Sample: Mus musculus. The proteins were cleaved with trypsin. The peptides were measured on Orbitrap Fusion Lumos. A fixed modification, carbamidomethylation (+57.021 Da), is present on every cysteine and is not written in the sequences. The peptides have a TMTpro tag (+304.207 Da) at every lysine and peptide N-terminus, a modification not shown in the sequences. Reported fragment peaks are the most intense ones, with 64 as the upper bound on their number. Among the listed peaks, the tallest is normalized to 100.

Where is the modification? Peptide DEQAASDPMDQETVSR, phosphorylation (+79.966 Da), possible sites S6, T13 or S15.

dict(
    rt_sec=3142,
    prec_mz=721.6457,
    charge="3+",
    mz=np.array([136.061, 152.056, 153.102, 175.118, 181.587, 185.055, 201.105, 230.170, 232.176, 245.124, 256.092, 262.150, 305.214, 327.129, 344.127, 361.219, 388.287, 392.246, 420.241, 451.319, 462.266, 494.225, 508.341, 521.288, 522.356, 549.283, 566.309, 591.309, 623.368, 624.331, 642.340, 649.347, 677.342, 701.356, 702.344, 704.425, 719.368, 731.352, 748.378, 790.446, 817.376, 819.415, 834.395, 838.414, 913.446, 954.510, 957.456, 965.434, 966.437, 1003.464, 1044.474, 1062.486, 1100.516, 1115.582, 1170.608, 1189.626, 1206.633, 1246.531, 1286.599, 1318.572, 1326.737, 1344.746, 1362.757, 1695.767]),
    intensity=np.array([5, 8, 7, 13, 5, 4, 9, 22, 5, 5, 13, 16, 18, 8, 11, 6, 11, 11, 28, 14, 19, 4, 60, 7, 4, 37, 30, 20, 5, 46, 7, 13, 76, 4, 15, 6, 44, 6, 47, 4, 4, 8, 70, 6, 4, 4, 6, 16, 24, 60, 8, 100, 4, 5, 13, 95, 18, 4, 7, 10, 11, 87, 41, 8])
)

Fits S6, not T13: y_6 at 719.368, y_7 at 834.395 and y_9 at 1062.486. The ion evidence from y_6 at 719.368, y_7 at 834.395 and y_9 at 1062.486 matches a modified S6 and not a modification on S15. The site turns out to be S6: DEQAAS(+79.97)DPMDQETVSR.

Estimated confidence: 99%
Marked peaks: y_1 +R at 175.118 | y_2 +S at 262.150 | y_3 +V at 361.219 | y_4 +T at 462.266 | y_5 +E at 591.309 | y_6 +Q at 719.368 | y_7 +D at 834.395 | y_8 +M at 965.434 | y_9 +P at 1062.486 | b_1 +D at 420.241 | b_2 +E at 549.283 | b_3 +Q at 677.342 | b_4 +A at 748.378 | b_5 +A at 819.415 | y_2-NH3 at 245.124 | y_6-H2O at 701.356 | y_6-NH3 at 702.344 | y_9-H2O at 1044.474 | y_11-H3PO4 at 1246.531 | b_4-NH3 at 731.352 | b_7-H3PO4 at 1003.464 | b_8-H3PO4 at 1100.516 | a_1 at 392.246 | a_2 at 521.288 | a_3 at 649.347 | internal DPM at 344.127 | whole tag at 305.214